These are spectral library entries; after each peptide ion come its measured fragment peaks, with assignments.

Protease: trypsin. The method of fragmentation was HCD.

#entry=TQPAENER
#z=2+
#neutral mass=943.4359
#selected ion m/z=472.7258
mz[101.071]=14 (immonium Q),mz[110.071]=23,mz[119.082]=450,mz[127.087]=94,mz[129.066]=11,
mz[129.102]=14,mz[140.071]=13,mz[141.103]=41 (PA-CO internal),mz[147.113]=16,mz[155.082]=69,
mz[158.092]=11 (y1-NH3),mz[169.097]=39 (PA internal),mz[175.119]=83 (y1),mz[178.050]=28,mz[185.092]=11,
mz[186.088]=10,mz[195.077]=173,mz[202.119]=29 (a2),mz[212.103]=33 (b2-H2O),mz[213.087]=11 (b2-NH3),
mz[227.276]=49,mz[228.135]=25,mz[230.114]=201 (b2),mz[246.182]=17,mz[268.130]=11,
mz[270.146]=39,mz[298.140]=14 (PAE internal),mz[304.162]=12 (y2),mz[317.182]=21,mz[318.185]=33,
mz[326.153]=11,mz[358.144]=10,mz[358.173]=183 (y6 2+),mz[401.179]=16 (y3-NH3),mz[413.197]=24 (y7-H2O 2+),
mz[415.238]=25,mz[418.205]=61 (y3),mz[433.687]=25,mz[454.249]=45,mz[529.236]=11 (y4-H2O),
mz[541.226]=19 (PAENE internal),mz[547.247]=71 (y4),mz[558.252]=13,mz[601.257]=11 (y5-NH3),mz[618.284]=155 (y5),
mz[697.326]=14 (y6-H2O),mz[698.311]=52 (y6-NH3),mz[715.338]=999 (y6),mz[826.373]=24 (y7-NH3)
Confidence: 99%

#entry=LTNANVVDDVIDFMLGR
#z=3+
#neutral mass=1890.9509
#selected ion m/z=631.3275
mz[102.055]=999,mz[110.071]=393,mz[120.081]=409 (immonium F),mz[126.055]=198,mz[129.102]=289,
mz[130.086]=322,mz[141.066]=107,mz[147.113]=349,mz[154.050]=148,mz[157.134]=164,
mz[159.077]=122,mz[171.077]=158,mz[171.113]=110,mz[173.092]=177,mz[175.119]=117 (y1),
mz[185.129]=115,mz[187.071]=255,mz[187.144]=498 (a2),mz[189.087]=548,mz[197.129]=145 (b2-H2O),
mz[199.072]=110,mz[209.103]=193,mz[215.139]=354 (b2),mz[216.098]=110,mz[217.082]=571,
mz[226.083]=169,mz[229.118]=126,mz[232.141]=110 (y2),mz[244.093]=153,mz[245.077]=298,
mz[258.145]=254,mz[268.166]=112,mz[276.156]=200,mz[299.172]=111,mz[300.119]=244,
mz[300.155]=251,mz[318.130]=227,mz[322.187]=276,mz[345.225]=153 (y3),mz[389.240]=144,
mz[412.256]=109,mz[413.203]=127,mz[435.272]=143,mz[451.230]=124,mz[460.277]=385,
mz[476.265]=212 (y4),mz[505.287]=351,mz[550.300]=114,mz[585.287]=145,mz[596.304]=112 (b6-NH3),
mz[597.336]=486,mz[600.751]=126,mz[613.331]=223 (b6),mz[621.336]=182,mz[623.334]=579 (y5),
mz[710.420]=371,mz[734.420]=136,mz[738.361]=759 (y6),mz[823.505]=187,mz[851.446]=459 (y7),
mz[863.464]=114,mz[942.450]=115 (b9),mz[1009.568]=345,mz[1015.579]=124
Confidence: 99%